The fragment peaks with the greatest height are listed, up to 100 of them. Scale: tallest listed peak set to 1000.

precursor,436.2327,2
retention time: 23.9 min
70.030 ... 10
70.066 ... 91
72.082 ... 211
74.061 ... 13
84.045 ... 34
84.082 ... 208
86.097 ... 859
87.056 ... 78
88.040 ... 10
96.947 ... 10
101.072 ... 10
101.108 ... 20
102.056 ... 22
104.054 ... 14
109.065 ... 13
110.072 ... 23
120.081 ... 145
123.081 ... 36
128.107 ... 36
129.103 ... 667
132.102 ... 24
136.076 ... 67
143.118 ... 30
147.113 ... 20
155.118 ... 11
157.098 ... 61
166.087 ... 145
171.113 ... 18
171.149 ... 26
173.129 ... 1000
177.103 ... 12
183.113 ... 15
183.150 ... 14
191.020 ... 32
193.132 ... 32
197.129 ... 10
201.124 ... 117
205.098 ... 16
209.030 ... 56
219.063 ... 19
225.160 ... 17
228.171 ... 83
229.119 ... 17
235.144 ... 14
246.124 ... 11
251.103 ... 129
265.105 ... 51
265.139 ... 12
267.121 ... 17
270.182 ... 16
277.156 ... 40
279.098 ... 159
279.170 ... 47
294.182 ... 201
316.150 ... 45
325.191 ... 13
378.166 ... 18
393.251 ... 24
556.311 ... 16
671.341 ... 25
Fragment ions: 166.087: y1, 294.182: y2, 393.251: y3, 556.311: y4, 671.341: y5, 201.124: b2, 316.150: b3, 277.156: y2-NH3, 183.113: b2-H2O, 173.129: a2, 228.171: internal-VK, 229.119: internal-LD, 251.103: internal-DY-CO, 279.098: internal-DY, 378.166: internal-DYV, 72.082: Imm-V, 84.082: Imm-K-NH3, 86.097: Imm-L/I, 88.040: Imm-D, 101.108: Imm-K, 120.081: Imm-F, 136.076: Imm-Y
Rank 1: SLDYVKF, 99%
Formula: C42H62N8O12
Calculated mass: 870.4487 Da
Mass error: +2.4 ppm
Backbone bonds with an ion: 5 of 6
Observed mass: 870.451 Da
Residues whose order the peaks leave open: S1-L2

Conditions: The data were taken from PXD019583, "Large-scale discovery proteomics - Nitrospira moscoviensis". The material is from Nitrospira moscoviensis. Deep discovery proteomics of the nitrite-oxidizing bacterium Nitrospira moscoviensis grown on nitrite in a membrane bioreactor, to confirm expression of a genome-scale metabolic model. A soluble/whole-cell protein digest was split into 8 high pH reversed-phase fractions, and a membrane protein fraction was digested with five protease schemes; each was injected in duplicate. The sample: strain: M-1; genome: NZ_CP011801.1; material: cells; medium: NOB mineral salts medium with nitrite; setting: membrane bioreactor, steady state; extract: membrane protein fraction (DDM solubilised). For digestion, chymotrypsin was used. Measurements were performed with Q Exactive as the instrument.